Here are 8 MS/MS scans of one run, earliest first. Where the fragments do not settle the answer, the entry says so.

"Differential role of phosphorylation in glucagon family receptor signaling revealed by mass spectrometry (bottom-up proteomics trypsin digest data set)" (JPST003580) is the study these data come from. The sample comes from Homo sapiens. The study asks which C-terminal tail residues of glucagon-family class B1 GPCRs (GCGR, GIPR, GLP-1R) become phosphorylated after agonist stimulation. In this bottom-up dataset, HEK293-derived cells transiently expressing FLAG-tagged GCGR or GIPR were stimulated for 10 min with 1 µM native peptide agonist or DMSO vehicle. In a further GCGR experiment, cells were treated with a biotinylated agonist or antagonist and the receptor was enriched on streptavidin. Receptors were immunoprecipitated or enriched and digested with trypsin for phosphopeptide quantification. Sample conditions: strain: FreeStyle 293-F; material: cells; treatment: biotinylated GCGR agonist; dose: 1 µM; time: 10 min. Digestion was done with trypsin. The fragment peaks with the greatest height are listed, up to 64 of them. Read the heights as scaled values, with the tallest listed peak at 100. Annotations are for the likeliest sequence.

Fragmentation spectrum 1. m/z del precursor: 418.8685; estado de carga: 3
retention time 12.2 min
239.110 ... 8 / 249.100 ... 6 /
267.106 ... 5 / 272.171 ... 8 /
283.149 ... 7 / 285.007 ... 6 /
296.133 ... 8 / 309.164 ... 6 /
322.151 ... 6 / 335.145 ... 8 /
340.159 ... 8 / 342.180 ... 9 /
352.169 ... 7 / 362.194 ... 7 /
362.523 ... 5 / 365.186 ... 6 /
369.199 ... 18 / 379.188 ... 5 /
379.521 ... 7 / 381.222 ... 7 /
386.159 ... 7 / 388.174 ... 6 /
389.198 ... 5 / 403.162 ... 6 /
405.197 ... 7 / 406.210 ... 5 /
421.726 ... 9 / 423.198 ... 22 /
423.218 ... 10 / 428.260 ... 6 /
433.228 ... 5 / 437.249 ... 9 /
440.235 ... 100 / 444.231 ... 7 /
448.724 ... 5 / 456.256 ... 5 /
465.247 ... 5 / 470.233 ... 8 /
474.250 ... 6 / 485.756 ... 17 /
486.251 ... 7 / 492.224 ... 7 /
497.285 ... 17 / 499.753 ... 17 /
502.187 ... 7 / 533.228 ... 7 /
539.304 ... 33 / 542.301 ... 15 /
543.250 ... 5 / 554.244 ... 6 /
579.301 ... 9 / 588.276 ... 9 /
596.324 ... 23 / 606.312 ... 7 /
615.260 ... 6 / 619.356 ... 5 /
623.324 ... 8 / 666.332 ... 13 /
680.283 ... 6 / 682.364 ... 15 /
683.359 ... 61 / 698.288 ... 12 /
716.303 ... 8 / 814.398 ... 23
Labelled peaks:
b2: 239.11
b3-18: 322.15
b3: 340.16
y6(2+): 342.18
y2-17: 352.17
y2: 369.20
b4-18: 423.20
y3: 440.24
y4: 539.30
b5-18: 554.24
y5-17: 579.30
y5: 596.32
y6-17: 666.33
y6: 683.36
b7-18: 698.29
b7: 716.30
y7: 814.40
Rank 1: THTTMSGVAH(+57.02)R (prob. 0.75)

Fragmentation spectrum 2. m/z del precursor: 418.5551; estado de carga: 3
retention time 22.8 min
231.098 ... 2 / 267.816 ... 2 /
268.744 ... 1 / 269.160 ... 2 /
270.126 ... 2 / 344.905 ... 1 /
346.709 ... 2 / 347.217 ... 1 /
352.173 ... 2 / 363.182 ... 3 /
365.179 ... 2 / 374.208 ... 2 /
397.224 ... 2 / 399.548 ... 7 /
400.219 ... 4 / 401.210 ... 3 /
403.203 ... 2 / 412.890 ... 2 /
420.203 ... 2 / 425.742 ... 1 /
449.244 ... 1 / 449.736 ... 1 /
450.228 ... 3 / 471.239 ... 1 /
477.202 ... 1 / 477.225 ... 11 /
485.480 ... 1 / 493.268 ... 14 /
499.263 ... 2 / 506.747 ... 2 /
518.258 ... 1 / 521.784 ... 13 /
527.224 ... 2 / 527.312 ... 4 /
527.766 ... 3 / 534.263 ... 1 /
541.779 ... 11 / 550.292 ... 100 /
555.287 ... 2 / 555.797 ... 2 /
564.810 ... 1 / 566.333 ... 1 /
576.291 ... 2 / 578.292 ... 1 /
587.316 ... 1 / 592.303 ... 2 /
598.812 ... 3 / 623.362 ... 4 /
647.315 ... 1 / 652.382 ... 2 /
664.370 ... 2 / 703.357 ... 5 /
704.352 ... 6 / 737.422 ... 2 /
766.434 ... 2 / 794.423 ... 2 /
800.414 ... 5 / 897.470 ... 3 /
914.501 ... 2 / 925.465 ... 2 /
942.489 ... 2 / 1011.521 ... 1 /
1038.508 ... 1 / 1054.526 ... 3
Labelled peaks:
y3: 363.18
y13(3+): 399.55
y4: 420.20
y5: 477.23
y10(2+): 493.27
y11(2+): 521.78
y12-17(2+): 541.78
y12(2+): 550.29
y13(2+): 598.81
b8-17: 647.32
y8: 704.35
Rank 1: GPGGPR(+28.03)GGLGGGMR (prob. 0.90)
Modified residues: dimethylation on R6
Species: Homo sapiens

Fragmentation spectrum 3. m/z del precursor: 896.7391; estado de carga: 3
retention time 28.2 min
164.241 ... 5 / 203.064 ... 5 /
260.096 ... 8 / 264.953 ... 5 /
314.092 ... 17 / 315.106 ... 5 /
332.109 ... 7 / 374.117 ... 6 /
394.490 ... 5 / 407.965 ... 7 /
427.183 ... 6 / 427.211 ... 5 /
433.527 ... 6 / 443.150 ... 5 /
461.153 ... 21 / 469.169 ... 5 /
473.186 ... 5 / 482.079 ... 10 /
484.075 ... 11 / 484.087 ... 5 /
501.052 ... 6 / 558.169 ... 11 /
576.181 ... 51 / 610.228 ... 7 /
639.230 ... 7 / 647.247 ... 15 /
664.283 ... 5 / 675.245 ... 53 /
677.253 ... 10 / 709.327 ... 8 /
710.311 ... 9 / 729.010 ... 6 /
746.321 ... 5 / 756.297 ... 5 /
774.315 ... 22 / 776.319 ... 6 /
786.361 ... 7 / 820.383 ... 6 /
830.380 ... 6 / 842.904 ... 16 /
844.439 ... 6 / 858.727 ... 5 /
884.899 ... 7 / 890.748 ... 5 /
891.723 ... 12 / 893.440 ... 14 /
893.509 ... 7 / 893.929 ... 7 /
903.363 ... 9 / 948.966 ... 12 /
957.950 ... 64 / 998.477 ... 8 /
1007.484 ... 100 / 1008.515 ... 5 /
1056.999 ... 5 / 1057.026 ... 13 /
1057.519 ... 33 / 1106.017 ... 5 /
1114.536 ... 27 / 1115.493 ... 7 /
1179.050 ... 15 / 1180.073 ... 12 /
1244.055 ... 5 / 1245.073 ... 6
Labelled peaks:
b2: 203.06
b3-18: 314.09
b3: 332.11
int(EED): 374.12
b4: 461.15
int(SHDE): 469.17
int(EEDV): 473.19
b5-18: 558.17
b5: 576.18
a6: 647.25
b6: 675.25
y11(2+): 709.33
a7: 746.32
b7-18: 756.30
b7: 774.32
y14(2+): 842.90
y15-17(2+): 884.90
precursor-18(3+): 890.75
y15(2+): 893.44
b8: 903.36
y16(2+): 957.95
y17-18(2+): 998.48
y17(2+): 1007.48
y18(2+): 1057.03
y18(2+)+i: 1057.52
y19-17(2+): 1106.02
y19(2+): 1114.54
y20(2+): 1179.05
Rank 1: DSEEDVVETPAVSHDEHTH(+57.02)QEIK (prob. 0.10) / DSEEDVVETPAVSHDEH(+57.02)THQEIK (prob. 0.10) / DSEEDVVETPAVSH(+57.02)DEHTHQEIK (prob. 0.10)
Same sequence; the site is what is uncertain.

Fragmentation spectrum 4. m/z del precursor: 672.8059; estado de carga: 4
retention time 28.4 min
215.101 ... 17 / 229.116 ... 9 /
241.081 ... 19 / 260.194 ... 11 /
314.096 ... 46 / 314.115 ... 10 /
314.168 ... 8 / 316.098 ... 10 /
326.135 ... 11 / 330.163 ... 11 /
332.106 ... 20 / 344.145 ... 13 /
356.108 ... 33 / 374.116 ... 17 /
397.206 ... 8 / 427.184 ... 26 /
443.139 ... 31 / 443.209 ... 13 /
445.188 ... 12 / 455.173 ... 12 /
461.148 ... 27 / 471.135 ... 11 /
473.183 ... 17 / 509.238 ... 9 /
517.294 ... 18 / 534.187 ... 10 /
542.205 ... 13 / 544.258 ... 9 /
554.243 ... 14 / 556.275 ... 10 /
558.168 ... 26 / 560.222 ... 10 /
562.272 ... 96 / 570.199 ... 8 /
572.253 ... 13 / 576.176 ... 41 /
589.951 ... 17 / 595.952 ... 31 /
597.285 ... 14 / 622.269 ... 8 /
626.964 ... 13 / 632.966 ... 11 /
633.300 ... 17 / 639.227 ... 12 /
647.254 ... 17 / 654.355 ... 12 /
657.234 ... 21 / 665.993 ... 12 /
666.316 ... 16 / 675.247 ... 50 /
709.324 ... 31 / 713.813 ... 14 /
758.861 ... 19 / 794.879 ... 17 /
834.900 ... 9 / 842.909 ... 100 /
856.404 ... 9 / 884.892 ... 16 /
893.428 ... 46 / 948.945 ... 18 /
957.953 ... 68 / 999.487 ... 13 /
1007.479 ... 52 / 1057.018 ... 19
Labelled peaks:
int(DV): 215.10
int(VE): 229.12
y2: 260.19
b3-18: 314.10
int(DVV): 314.17
int(EDV-18): 326.14
int(VET): 330.16
b3: 332.11
int(EDV): 344.15
int(EED-18): 356.11
int(EED): 374.12
b4-18: 443.14
int(EDVV): 443.21
b4: 461.15
y4: 517.29
b5-18: 558.17
y14(3+): 562.27
b5: 576.18
y15(3+): 595.95
y9(2+): 597.29
a6: 647.25
y5: 654.36
b6-18: 657.23
b6: 675.25
y11(2+): 709.32
y12(2+): 758.86
y14(2+): 842.91
y15(2+): 893.43
y16-18(2+): 948.95
y16(2+): 957.95
y17(2+): 1007.48
y18(2+): 1057.02
Rank 1: DSEEDVVETPAVSHDEH(+57.02)THQEIK (prob. 0.45) / DSEEDVVETPAVSH(+57.02)DEHTHQEIK (prob. 0.15) / DSEEDVVETPAVSHDE(+57.02)HTHQEIK (prob. 0.05) / DSEEDVVETPAVSHD(+57.02)EHTHQEIK (prob. 0.05)
Same sequence; the site is what is uncertain.

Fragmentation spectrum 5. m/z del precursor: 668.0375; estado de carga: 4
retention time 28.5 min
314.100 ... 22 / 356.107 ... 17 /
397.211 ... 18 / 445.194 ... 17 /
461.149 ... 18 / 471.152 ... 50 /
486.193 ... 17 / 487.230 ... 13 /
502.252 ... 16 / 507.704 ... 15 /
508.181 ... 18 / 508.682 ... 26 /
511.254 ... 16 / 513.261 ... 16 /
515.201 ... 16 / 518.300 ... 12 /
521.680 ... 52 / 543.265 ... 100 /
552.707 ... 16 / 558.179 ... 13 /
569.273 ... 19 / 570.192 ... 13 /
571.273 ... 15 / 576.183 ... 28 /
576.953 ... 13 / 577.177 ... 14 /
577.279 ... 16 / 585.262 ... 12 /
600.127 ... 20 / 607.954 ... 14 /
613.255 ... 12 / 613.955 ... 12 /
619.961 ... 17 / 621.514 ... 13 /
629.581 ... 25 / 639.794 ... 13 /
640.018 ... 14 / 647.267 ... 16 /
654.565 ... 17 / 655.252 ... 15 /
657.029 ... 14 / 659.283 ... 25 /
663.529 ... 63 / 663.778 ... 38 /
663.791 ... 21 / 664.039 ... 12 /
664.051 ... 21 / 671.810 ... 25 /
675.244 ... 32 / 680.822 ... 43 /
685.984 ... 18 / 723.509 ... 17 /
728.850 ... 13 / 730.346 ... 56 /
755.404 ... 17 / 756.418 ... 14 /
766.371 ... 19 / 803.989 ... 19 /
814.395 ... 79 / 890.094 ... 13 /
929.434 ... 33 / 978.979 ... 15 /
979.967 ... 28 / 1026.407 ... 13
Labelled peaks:
b3-18: 314.10
b4: 461.15
y12(3+): 487.23
y8-18(2+): 502.25
y8(2+): 511.25
y14(3+): 543.27
y15(3+): 576.95
y20(4+): 585.26
y16(3+): 619.96
precursor-18(4+): 663.53
precursor-17(4+): 663.78
y11-18(2+): 671.81
y11(2+): 680.82
y12(2+): 730.35
y6: 755.40
b21(3+): 803.99
y14(2+): 814.40
y16(2+): 929.43
y17(2+): 978.98
Rank 1: DSEEDVVETPAVSHDEHTHQEIK and a calcium ion in place of two protons (+37.947 Da), position not fixed by the fragments (prob. 0.40)

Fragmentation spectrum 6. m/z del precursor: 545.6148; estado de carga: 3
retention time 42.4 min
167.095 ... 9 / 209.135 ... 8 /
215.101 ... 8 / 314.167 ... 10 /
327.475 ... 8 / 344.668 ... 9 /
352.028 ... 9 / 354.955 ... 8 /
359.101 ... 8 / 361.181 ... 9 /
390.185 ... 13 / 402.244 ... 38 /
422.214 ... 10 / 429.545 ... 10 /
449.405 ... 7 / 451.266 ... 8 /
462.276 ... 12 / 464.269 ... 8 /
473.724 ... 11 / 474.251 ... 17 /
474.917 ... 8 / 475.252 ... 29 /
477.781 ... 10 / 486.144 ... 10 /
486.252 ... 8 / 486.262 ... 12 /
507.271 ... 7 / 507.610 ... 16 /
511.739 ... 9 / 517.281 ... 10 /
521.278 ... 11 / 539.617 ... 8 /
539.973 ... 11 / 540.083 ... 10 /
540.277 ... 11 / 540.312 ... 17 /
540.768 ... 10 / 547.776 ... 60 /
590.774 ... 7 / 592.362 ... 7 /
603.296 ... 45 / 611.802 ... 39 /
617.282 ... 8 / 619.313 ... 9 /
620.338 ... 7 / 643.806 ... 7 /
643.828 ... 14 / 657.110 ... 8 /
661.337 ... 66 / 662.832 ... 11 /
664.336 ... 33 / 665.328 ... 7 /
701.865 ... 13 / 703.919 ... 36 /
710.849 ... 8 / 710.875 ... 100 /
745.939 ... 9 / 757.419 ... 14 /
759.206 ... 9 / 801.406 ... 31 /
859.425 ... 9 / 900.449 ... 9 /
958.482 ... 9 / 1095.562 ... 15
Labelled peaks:
b2: 215.10
b3: 314.17
y4: 402.24
int(VQH(+57.02)): 422.21
y12(3+): 474.25
b8(2+): 486.25
y13(3+): 507.27
y5: 517.28
int(VVQH(+57.02)): 521.28
precursor-18(3+): 539.62
y9(2+): 547.78
y10-17(2+): 603.30
y10(2+): 611.80
y11(2+): 661.34
y6: 664.34
y12-18(2+): 701.87
y12(2+): 710.88
y7: 801.41
y8: 900.45
Rank 1: DVVVQH(+57.02)VHFDGLGR (prob. 0.70)

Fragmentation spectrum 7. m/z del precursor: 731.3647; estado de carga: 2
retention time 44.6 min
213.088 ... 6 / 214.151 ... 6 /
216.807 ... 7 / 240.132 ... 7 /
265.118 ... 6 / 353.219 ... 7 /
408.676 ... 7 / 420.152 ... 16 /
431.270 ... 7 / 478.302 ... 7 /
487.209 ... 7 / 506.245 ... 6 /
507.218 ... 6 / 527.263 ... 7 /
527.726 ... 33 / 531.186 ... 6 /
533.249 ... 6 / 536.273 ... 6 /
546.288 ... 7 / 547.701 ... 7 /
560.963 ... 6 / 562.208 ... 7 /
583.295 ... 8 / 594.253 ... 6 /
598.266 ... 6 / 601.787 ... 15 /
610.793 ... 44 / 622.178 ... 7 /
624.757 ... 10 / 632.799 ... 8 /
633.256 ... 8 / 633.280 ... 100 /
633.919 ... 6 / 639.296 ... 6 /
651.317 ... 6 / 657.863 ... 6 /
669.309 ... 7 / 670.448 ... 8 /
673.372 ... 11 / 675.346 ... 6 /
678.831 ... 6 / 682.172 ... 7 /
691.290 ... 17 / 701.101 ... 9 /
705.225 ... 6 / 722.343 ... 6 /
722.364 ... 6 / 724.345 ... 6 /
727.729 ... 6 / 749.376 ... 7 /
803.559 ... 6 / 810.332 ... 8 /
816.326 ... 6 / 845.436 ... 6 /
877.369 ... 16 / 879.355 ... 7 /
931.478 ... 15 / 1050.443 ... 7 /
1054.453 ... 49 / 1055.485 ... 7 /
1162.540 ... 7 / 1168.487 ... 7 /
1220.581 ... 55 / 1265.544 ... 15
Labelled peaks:
b4-18: 353.22
y8-17(2+): 487.21
y6: 691.29
precursor-18(2+): 722.36
y7: 877.37
y10: 1162.54
Rank 1: VVTATLWGE(+57.02)DADK (prob. 0.15) / VVTATLWGED(+57.02)ADK (prob. 0.10) / VVTATLWGEDAD(+57.02)K (prob. 0.10)
Same sequence; the site is what is uncertain.

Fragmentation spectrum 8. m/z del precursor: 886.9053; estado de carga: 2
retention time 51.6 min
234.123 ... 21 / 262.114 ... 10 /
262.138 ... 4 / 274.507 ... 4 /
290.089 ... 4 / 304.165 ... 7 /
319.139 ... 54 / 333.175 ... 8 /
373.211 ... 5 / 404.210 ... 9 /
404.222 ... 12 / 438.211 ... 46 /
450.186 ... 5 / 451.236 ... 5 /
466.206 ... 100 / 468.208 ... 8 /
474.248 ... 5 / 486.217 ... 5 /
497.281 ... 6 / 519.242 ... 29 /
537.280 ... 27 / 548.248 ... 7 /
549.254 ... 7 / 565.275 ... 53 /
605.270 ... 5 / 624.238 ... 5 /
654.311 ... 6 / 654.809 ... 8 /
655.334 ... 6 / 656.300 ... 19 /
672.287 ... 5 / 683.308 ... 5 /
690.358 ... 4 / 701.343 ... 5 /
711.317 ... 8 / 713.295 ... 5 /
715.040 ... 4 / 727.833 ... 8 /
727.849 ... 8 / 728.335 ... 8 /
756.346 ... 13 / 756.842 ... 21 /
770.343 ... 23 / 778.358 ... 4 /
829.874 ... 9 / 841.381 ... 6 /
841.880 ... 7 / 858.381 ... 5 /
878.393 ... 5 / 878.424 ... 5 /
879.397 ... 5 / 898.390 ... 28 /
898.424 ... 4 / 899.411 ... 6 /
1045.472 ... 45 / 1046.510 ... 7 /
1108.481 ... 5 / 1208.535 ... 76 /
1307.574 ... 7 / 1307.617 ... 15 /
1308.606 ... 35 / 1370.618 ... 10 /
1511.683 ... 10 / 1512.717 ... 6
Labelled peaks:
a2: 234.12
b2: 262.11
y2: 262.14
int(GFV): 304.17
b3: 319.14
y3: 333.18
y4: 404.21
a4: 438.21
int(FGFV): 451.24
b4: 466.21
y5: 519.24
a5: 537.28
b5: 565.28
y11(2+): 654.31
y11(2+)+i: 654.81
y6: 656.30
y12(2+): 727.83
b6: 728.34
b13(2+): 756.35
b13(2+)+i: 756.84
y7: 770.34
y14(2+): 829.87
precursor-17(2+): 878.39
y8: 898.39
y9: 1045.47
y10: 1208.54
y11: 1307.62
b13: 1511.68
Rank 1: (+57.02)-GFGFVYFQNHDAADK (prob. 0.70)